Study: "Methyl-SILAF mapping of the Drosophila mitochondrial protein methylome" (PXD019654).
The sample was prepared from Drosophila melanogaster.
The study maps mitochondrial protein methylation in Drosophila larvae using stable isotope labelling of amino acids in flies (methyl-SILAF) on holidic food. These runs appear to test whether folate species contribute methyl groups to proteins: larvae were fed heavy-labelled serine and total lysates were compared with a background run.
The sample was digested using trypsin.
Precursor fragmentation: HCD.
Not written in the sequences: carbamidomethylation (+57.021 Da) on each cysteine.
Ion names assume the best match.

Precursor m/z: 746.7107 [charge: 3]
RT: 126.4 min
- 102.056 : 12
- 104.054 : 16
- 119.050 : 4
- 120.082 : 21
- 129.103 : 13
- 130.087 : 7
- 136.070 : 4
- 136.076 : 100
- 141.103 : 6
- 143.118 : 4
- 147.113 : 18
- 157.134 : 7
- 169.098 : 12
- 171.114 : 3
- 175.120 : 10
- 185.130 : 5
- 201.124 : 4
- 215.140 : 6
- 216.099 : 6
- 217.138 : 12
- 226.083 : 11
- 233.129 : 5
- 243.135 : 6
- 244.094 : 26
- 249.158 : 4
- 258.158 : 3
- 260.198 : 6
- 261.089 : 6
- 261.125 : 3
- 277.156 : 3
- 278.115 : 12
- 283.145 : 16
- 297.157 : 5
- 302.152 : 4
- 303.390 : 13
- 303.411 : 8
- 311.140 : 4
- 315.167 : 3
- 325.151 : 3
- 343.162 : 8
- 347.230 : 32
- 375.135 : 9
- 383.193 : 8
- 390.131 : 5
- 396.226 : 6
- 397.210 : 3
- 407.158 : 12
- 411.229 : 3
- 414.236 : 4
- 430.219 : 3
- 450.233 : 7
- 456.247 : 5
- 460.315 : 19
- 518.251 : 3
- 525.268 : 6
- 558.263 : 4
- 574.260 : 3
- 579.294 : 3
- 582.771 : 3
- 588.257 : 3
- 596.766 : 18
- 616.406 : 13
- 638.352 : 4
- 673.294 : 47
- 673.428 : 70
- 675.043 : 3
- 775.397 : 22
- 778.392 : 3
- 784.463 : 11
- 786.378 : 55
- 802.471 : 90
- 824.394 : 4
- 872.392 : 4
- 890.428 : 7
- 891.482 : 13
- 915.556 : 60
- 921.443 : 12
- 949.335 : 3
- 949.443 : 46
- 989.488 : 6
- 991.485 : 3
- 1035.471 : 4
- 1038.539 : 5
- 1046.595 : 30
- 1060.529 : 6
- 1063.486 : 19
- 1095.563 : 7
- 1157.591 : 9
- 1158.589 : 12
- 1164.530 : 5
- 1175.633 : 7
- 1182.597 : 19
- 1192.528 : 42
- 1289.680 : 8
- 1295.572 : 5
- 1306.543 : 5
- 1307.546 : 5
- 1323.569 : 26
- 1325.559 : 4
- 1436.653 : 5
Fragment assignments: y1 at 147.113, y2 at 260.198, y3 at 347.230, y4 at 460.315, y6 at 616.406, y7 at 673.428, y8 at 802.471, y9 at 915.556, y10 at 1046.595, y11 at 1175.633, y12 at 1289.680, b2 at 258.158, b5 at 558.263, b6 at 673.294, b7 at 786.378, b8 at 949.443, b9 at 1063.486, b10 at 1192.528, b10++ at 596.766, b11 at 1323.569, b12 at 1436.653, y1-H2O at 129.103, y1-NH3 at 130.087, y8-H2O at 784.463, y19-NH3++ at 1060.529, b10-NH3++ at 588.257, b11-NH3 at 1306.543, a8 at 921.443, a10 at 1164.530, a11 at 1295.572, internal IS at 201.124, internal IE-CO at 215.140, internal NE-CO at 216.099, internal NE-H2O at 226.083, internal IE at 243.135, internal NE at 244.094, internal EM at 261.089, internal LY at 277.156, internal YN at 278.115, internal NDL at 343.162, internal NEM at 375.135, internal YNE at 407.158, immonium E at 102.056, immonium M at 104.054, immonium Y at 136.076, b11-NH3 isotope at 1307.546
Interpretation: TREGNDLYNEMIEGGVISLK - confident, 99%
Chemical formula: C95H156N26O34S; Intensity explained: 72%; Bond coverage: 15 of 19; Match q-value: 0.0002; Stretches of unproven order: T1-R2, E3-N5, G15-V16